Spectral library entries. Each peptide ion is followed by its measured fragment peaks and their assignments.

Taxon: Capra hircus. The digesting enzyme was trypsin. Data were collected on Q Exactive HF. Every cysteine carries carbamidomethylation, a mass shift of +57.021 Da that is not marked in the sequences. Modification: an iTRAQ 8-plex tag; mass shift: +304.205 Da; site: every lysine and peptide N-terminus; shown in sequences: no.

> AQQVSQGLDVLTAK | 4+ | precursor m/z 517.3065
101.071[76] "Q immonium"
105.066[13]
129.066[15]
141.092[11]
143.118[12] "int. GL-28"
145.098[30]
147.109[30]
153.108[48]
171.112[12] "int. GL"
187.108[13] "int. VS"
188.626[12]
201.182[27]
203.184[24]
205.190[14]
216.098[26] "int. SQ"
219.193[28]
221.194[23]
223.200[15]
252.656[33]
261.170[13]
273.120[23] "int. SQG"
286.142[16]
305.208[32] "tag ion"
316.685[15]
376.246[100] "b1"
393.273[12]
418.292[15]
451.314[75] "y1"
502.276[17]
504.304[66] "b2"
521.330[12]
522.352[50] "y2"
604.369[11] "a3"
623.400[50] "y3"
632.363[88] "b3"
731.432[32] "b4"
736.480[13] "y4"
818.463[12] "b5"
1003.533[12] "b7"
1231.655[11] "b9"
Probability correct: 99%

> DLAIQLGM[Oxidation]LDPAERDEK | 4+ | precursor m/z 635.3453
101.071[19] "Q immonium"
124.039[7]
147.109[6]
188.038[4]
201.183[15]
203.184[12]
205.064[5] "int. GM[Oxidation]"
205.190[5]
214.155[4] "int. IQ-28"
219.193[9]
221.194[7]
242.150[8] "int. IQ"
305.209[4] "tag ion"
359.224[4]
420.236[42] "b1"
451.315[4] "y1"
505.326[6] "a2"
533.320[40] "b2"
566.302[5] "y7-17^2"
574.813[76] "y7^2"
576.364[8] "a3"
580.357[4] "y2"
603.358[4]
604.357[100] "b3"
632.325[5] "y8^2"
688.869[4] "y9^2"
716.317[6]
717.444[24] "b4"
758.898[13]
815.444[5]
826.399[4]
827.391[4]
844.417[18]
845.508[17] "b5"
928.429[4]
930.432[4]
1002.510[4]
1006.513[4]
1148.618[7] "y7"
1212.592[4]
Probability correct: 99%